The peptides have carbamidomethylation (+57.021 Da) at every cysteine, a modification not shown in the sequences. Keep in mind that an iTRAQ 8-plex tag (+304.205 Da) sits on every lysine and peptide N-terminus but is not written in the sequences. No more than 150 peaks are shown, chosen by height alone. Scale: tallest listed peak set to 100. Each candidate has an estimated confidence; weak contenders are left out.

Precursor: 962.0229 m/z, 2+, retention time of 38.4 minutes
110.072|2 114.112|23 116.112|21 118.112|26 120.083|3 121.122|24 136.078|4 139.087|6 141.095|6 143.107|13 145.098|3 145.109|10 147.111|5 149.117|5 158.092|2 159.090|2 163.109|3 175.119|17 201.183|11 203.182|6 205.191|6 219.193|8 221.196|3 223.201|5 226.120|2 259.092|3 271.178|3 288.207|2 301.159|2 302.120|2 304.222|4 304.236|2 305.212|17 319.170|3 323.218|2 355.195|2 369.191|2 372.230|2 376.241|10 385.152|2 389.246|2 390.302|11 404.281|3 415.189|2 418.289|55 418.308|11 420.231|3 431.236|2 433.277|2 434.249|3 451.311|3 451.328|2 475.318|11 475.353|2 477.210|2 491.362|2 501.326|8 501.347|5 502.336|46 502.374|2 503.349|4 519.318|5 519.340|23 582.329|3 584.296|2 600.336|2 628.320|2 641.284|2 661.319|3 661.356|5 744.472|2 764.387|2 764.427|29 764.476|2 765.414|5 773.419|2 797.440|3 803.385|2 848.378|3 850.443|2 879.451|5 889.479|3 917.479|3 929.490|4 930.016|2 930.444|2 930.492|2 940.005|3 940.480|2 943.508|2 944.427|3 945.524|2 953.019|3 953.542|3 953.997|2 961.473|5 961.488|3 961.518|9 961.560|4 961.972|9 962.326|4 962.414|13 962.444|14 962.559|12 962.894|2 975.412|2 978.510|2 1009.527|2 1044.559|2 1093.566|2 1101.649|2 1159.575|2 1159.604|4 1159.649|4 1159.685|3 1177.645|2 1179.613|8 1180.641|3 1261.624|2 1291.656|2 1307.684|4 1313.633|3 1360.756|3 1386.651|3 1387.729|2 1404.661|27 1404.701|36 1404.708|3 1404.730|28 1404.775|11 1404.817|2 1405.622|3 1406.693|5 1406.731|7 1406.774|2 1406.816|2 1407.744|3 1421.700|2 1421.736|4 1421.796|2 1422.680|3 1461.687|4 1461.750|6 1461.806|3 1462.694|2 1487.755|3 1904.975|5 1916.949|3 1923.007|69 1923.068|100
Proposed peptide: ITPQSNVDFDLTLR
P(correct): 99%
Also possible: none
PTMs: only the fixed ones
Molecular formula: C78[13C]7H139N22[15N]O27
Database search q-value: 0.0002
Protein: Methyltransferase-like 26 (METTL26, A0ABI7WLE2)
Location: 148-161
Measured neutral mass: 1922.031 Da
Fragment annotation: 418.289 -> b1, 502.336 -> y4, 1404.701 -> b10-NH3, 764.427 -> y6, 118.112 -> tag reporter, 121.122 -> tag reporter, 519.340 -> b2, 114.112 -> tag reporter, 116.112 -> tag reporter, 175.119 -> y1, 305.212 -> whole tag, 390.302 -> a1, 1179.613 -> y10, 501.326 -> b2-H2O, 879.451 -> y7, 1421.736 -> b10, 1159.604 -> b8, 1307.684 -> y11, 953.019 -> parent-H2O^2, 1487.755 -> y13-H2O, 271.178 -> y2-NH3, 1404.708 -> y12, 389.246 -> y3, 288.207 -> y2, 372.230 -> y3-NH3, 158.092 -> y1-NH3, 978.510 -> y8, 600.336 -> y5-NH3, 641.284 -> int PQSNVD, 945.524 -> b6

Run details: Species: Felis catus. Sample details: time: 7 days post-infection. Protein digestion was performed with trypsin. The mass spectrometer was TripleTOF 5600.